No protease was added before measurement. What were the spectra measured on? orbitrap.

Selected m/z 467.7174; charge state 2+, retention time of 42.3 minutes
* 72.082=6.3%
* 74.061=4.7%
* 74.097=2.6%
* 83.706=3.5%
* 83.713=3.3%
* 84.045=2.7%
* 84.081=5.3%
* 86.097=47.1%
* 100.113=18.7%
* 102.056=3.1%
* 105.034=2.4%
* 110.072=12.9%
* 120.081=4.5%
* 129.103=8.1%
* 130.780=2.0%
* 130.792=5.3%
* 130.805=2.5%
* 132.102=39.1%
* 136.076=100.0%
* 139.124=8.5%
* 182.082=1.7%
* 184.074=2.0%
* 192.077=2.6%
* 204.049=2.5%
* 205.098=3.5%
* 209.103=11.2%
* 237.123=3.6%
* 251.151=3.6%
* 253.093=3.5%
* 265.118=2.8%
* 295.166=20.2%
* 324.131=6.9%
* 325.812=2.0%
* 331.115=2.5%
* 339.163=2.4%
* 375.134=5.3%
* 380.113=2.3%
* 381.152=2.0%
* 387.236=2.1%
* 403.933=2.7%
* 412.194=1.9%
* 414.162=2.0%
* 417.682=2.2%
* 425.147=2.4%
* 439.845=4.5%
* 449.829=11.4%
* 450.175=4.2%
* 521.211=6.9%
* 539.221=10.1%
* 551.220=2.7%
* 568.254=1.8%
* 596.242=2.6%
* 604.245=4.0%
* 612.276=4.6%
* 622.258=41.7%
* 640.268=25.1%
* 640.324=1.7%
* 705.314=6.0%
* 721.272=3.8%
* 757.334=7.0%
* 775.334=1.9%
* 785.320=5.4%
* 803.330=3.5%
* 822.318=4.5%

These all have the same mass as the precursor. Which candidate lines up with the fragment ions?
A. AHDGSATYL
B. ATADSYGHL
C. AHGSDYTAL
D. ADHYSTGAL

Final answer: A, AHDGSATYL. Ion matches (b and y): 8 for A, 2 for B, 3 for C and 3 for D.

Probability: 99%
Matched peaks: 74.061 [immonium T] | 86.097 [immonium L/I] | 110.072 [immonium H] | 132.102 [y1] | 136.076 [immonium Y] | 209.103 [b2] | 237.123 [internal TY-28] | 253.093 [internal HD] | 265.118 [internal TY] | 295.166 [y2] | 324.131 [b3] | 381.152 [b4] | 450.175 [b5-18] | 521.211 [b6-18] | 539.221 [b6] | 612.276 [a7] | 622.258 [b7-18] | 640.268 [b7] | 775.334 [a8] | 785.320 [b8-18] | 803.330 [b8]